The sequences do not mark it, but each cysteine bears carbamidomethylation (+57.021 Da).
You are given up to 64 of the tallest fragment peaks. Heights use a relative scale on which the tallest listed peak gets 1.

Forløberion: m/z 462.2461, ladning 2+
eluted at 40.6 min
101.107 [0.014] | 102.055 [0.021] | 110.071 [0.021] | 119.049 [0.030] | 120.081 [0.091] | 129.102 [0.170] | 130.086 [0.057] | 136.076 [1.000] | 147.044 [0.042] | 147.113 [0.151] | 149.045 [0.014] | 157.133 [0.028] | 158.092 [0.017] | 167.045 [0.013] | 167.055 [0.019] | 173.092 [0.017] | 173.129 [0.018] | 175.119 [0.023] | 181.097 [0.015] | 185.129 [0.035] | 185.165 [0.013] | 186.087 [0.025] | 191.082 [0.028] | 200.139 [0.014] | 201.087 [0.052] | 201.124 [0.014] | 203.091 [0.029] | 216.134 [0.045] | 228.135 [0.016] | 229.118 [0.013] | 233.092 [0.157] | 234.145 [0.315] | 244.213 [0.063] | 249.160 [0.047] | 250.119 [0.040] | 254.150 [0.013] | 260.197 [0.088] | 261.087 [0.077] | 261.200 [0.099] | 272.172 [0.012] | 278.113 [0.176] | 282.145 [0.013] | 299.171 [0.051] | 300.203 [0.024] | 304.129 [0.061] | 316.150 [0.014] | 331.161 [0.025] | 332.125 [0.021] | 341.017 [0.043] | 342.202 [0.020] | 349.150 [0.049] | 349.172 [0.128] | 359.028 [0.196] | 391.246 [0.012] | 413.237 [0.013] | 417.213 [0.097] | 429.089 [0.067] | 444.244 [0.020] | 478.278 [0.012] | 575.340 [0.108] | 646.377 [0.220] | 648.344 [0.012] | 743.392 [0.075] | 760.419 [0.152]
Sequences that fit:
* YNALLDSK: confident
Chemical formula: C41H66N10O14; Share of listed intensity explained: 67%; Bonds covered: 6 of 7; Protein match: Myosin heavy chain (EHI_110180, C4LU72); Organism: Entamoeba histolytica; Measured neutral mass: 922.478 Da; Stretches of unproven order: none
Peak assignments:
imm(K) 101.107
y1-H2O 129.102
y1-NH3 130.086
imm(Y) 136.076
y1 147.113
internal AL-CO 157.133
internal NA-CO 158.092
internal AL 185.129
internal NA 186.087
internal LD-CO 201.124
y2-H2O 216.134
internal LD 229.118
y2 234.145
a2 250.119
b2-NH3 261.087
b2 278.113
internal NAL 299.171
internal LDS 316.150
y3-H2O 331.161
b3-NH3 332.125
internal LLD 342.202
b3 349.150
y3 349.172
internal ALLD 413.237
y4-H2O 444.244
y5 575.340
y6 646.377
y7-NH3 743.392
y7 760.419

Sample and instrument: The material is from Entamoeba histolytica HM-1:IMSS. Sample conditions: strain: HM-1:IMSS; material: trophozoites; genotype: HA-EhRacM overexpression; treatment: DSP crosslinking; medium: BIS medium; extract: anti-HA co-immunoprecipitation eluate. Cleavage enzyme: trypsin. The instrument was Orbitrap Fusion Lumos.